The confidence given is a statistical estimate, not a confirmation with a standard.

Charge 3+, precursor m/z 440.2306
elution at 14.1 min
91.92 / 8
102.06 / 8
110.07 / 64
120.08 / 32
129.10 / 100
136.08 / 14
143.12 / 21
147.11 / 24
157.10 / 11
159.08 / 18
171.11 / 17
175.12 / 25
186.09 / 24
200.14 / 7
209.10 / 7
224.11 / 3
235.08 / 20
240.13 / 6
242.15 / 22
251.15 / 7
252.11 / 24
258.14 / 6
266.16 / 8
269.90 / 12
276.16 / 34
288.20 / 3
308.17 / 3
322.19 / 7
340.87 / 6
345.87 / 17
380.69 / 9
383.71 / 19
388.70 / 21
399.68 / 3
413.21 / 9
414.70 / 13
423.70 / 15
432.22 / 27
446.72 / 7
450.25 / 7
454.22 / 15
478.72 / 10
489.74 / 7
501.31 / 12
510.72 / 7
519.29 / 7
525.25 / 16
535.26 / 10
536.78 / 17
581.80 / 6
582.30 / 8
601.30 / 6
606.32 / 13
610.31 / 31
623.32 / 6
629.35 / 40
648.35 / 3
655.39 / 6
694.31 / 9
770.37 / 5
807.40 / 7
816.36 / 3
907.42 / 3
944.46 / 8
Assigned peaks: 276.16 y2, 413.21 y3, 770.37 y6, 907.42 y7, 454.22 y7²⁺, 489.74 y8²⁺, 525.25 y9²⁺, 581.80 y10²⁺, 610.31 y11²⁺, 157.10 b2, 258.14 y2-H2O, 623.32 y5-H2O, 601.30 y11-H2O²⁺, 129.10 a2, 242.15 internal-GLA, 102.06 imm. E, 110.07 imm. H, 582.30 y10²⁺ 13C
Candidate: VGLAAHEDIHKE
ID confidence: 0.99
Modifications: none | Molecular formula: C57H91N17O19 | Explained intensity: 38% | Observed mass: 1317.670 Da

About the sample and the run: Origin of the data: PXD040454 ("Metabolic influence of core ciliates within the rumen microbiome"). Derived from Capra hircus. Experimental condition: material: rumen fluid. The enzyme used for digestion was trypsin. Acquired on Q Exactive HF.